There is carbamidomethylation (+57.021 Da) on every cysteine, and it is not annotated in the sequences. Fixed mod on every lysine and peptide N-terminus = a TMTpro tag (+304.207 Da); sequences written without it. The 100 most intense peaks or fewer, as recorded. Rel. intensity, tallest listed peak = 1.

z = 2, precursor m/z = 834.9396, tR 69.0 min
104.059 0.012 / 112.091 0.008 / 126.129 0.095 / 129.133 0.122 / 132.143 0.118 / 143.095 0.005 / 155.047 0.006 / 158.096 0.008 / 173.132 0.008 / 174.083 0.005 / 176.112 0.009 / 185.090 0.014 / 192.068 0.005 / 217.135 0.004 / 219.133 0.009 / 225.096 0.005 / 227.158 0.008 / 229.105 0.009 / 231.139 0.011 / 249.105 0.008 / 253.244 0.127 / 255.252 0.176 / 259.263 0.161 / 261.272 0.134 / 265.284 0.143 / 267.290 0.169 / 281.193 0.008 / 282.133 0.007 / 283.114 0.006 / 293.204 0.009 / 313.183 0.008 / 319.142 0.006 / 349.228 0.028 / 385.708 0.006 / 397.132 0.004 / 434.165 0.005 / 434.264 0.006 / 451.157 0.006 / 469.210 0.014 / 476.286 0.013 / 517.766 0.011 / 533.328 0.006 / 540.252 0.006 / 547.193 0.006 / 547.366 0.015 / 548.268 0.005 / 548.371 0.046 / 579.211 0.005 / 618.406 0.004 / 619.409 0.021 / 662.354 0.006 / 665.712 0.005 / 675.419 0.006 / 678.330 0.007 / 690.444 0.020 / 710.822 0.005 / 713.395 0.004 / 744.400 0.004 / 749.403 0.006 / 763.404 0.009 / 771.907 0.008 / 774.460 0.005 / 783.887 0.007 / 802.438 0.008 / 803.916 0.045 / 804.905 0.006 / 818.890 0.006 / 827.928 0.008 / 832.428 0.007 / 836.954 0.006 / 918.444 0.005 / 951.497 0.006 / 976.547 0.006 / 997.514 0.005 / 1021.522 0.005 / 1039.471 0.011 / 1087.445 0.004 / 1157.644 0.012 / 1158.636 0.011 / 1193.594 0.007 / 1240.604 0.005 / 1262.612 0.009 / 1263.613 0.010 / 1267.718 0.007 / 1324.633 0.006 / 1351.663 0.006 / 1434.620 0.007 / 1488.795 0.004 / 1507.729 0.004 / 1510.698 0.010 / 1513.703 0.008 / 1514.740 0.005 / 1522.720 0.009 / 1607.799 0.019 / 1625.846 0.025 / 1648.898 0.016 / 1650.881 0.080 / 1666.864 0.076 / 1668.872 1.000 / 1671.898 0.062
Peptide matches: {"TQNTLESDSLTR": "60%"}
Annotation:
ion	m/z
parent	1668.872
reporter	129.133
reporter	132.143
reporter	126.129
y4	476.286
y11	1263.613
b9-H2O	1262.612
y6	678.330
b8	1193.594
b4	749.403
y9	1021.522

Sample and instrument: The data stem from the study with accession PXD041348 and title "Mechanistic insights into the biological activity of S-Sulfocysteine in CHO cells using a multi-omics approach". The analysed material came from Cricetulus griseus. Recorded for this sample: run type: fraction series; strain: CHO-K1 GS; material: cells; extract: tryptic peptides, high pH reversed-phase fraction; fraction: fraction 1. The peptides come from proteins digested with trypsin. The experiment used timsTOF Pro as its mass spectrometer.